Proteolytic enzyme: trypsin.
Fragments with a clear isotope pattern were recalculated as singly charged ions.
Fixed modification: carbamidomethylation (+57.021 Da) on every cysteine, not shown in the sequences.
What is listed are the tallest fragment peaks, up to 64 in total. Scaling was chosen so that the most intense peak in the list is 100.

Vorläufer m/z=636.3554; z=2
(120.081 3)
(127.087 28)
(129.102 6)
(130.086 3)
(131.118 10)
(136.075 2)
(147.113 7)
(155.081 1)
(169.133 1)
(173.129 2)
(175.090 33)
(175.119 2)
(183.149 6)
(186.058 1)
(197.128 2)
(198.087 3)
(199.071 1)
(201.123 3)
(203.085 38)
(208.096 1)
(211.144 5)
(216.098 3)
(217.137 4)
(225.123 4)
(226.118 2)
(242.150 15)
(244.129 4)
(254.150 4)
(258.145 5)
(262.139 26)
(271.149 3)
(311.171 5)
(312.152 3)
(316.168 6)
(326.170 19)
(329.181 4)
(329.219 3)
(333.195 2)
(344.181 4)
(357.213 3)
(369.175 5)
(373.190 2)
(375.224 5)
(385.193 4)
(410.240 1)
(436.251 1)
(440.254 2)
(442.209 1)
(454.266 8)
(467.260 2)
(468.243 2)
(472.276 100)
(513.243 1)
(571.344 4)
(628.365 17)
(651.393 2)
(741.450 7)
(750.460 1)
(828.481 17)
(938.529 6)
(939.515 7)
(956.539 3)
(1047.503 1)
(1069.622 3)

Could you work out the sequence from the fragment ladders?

Since the precursor at m/z 636.3554 has charge 2+, its neutral mass is 1270.696 Da.

Stepping through the y ions from the C-terminus, beginning from water plus a proton (19.018):
y1 147.113: +128.095 = K
y2 262.139: +115.026 = D
y3 375.224: +113.085 = L/I
y4 472.276: +97.052 = P
y5 571.344: +99.068 = V
y6 628.365: +57.021 = G
y7 741.450: +113.085 = L/I
y8 828.481: +87.031 = S
y9 956.539: +128.058 = Q
y10 1069.622: +113.083 = L/I
What is left from the last y ion to MH+: 202.08 = a gap that could be A + M, or T + T

b series (read from the N-terminus; start 1.007, a proton):
b2 203.085: +202.078 = a gap that could be A + M, or D + S, or T + T
b3 316.168: +113.083 = L/I

Putting the steps together: <gap 202.078>LQSLGVPLDK. This is not a full sequence. L = Leu or Ile.

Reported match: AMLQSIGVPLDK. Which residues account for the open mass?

AM weighs 202.078, for the gap of 202.078.
Peptide mass: 1270.696 Da (calculated).

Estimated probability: 99%
Annotation: 147.11 y1 | 262.14 y2 | 375.22 y3 | 472.28 y4 | 571.34 y5 | 628.37 y6 | 741.45 y7 | 828.48 y8 | 956.54 y9 | 1069.62 y10 | 203.09 b2 | 316.17 b3 | 129.10 y1-H2O | 130.09 y1-NH3 | 244.13 y2-H2O | 357.21 y3-H2O | 454.27 y4-H2O | 938.53 y9-H2O | 939.52 y9-NH3 | 513.24 b5-H2O | 175.09 a2 | 169.13 int(VP-CO) | 173.13 int(SI-CO) | 183.15 int(PL-CO) | 197.13 int(VP) | 198.09 int(QS-H2O) | 201.12 int(SI) | 211.14 int(PL) | 216.10 int(QS) | 242.15 int(LQ) | 254.15 int(GVP) | 258.15 int(SIG) | 311.17 int(LQS-H2O) | 326.17 int(PLD) | 329.18 int(LQS) | 373.19 int(MLQ)